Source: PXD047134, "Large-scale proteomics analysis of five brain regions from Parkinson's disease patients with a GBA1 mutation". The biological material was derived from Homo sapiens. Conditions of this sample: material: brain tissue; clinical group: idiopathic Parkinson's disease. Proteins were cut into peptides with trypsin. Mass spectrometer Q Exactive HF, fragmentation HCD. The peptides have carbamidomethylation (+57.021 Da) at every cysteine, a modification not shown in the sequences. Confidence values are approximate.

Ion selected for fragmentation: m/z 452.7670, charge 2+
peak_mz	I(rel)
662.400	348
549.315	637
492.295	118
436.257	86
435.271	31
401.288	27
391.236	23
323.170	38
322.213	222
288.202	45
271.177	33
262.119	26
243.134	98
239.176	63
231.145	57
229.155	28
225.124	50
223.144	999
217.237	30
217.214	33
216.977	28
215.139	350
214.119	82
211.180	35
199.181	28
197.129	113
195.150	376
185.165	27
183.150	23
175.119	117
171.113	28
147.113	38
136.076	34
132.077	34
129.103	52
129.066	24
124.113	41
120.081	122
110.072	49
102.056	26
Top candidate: ELLGGFLR
Chance of being right: 99%
Mods: none
Monoisotopic mass: 903.5178 Da
Intensity explained: 44%
Backbone bonds with an ion: 6 of 7
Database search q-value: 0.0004
Protein: Sorting nexin-32 (SNX32, Q86XE0)
Protein positions: 176-183
Taxon: Homo sapiens
Identified fragments: 102.056 a1; 120.081 Imm-F; 171.113 internal LG; 175.119 y1; 215.139 a2; 225.124 b2-H2O; 243.134 b2; 262.119 internal GGF; 271.177 y2-NH3; 288.202 y2; 435.271 y3; 492.295 y4; 549.315 y5; 662.400 y6